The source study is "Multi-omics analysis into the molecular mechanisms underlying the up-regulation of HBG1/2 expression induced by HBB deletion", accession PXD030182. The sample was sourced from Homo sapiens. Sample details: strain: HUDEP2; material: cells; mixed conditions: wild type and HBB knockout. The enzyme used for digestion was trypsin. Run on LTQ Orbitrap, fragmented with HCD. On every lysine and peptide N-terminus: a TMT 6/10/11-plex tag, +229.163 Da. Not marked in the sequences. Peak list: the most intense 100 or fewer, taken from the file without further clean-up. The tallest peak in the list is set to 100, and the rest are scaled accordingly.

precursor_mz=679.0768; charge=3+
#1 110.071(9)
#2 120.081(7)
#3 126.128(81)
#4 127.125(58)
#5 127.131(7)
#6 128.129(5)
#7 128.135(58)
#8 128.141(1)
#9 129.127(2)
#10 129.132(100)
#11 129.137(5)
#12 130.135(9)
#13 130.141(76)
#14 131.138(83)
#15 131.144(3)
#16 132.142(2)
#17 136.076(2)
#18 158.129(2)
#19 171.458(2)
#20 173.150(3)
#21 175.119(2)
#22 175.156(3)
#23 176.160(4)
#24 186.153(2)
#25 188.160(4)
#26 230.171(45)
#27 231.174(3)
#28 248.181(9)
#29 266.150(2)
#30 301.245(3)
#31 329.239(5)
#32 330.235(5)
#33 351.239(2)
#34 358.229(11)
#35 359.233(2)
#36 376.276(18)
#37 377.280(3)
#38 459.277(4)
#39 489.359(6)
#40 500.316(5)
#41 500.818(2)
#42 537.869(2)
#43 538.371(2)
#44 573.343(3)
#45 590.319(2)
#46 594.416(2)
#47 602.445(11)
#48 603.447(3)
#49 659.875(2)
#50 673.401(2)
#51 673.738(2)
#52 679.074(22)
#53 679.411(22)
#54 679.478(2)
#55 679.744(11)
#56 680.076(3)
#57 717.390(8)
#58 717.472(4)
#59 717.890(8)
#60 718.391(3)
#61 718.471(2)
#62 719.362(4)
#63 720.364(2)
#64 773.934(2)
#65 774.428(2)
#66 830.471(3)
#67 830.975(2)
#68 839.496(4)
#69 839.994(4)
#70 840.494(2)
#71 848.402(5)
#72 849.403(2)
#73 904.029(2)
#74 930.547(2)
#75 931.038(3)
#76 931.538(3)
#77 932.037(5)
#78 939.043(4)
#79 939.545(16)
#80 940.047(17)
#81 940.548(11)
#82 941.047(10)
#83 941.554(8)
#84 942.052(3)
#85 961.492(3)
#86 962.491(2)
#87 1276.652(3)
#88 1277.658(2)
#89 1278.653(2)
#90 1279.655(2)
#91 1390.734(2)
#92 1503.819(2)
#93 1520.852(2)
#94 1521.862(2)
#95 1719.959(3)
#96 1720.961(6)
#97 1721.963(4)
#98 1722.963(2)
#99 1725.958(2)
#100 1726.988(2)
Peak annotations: 376.276 y1 | 489.359 y2 | 602.445 y3 | 717.472 y4 | 537.869 y5^2+ | 594.416 y6^2+ | 839.496 y10^2+ | 358.229 b1 | 459.277 b2 | 590.319 b3 | 719.362 b4 | 848.402 b5 | 961.492 b6 | 659.875 b7^2+ | 717.390 b8^2+ | 773.934 b9^2+ | 830.471 b10^2+ | 330.235 a1 | 673.401 precursor-NH3^3+ | 679.074 precursor^3+ | 230.171 whole tag | 126.128 reporter ion | 127.125 reporter ion | 127.131 reporter ion | 128.129 reporter ion | 128.135 reporter ion | 128.141 reporter ion | 129.127 reporter ion | 129.132 reporter ion | 129.137 reporter ion | 130.135 reporter ion | 130.141 reporter ion | 131.138 reporter ion | 131.144 reporter ion | 132.142 reporter ion M+1 | 231.174 whole tag M+1 | 359.233 b1 M+1 | 377.280 y1 M+1 | 538.371 y5^2+ M+1 | 603.447 y3 M+1 | 673.738 precursor-NH3^3+ M+1 | 679.411 precursor^3+ M+1 | 679.744 precursor^3+ M+2 | 680.076 precursor^3+ M+3 | 717.890 b8^2+ M+1 | 718.391 b8^2+ M+2 | 718.471 y4 M+1 | 720.364 b4 M+1 | 830.975 b10^2+ M+1 | 839.994 y10^2+ M+1 | 840.494 y10^2+ M+2 | 849.403 b5 M+1 | 962.491 b6 M+1
Assignment: QTMEELKDLLK
Posterior probability: 99%
Competing matches: none found
Mods: only the fixed ones
Elemental formula: C82[13C]12H162N17[15N]3O26S
Monoisotopic mass: 2034.2003 Da
Bond coverage: 10 of 10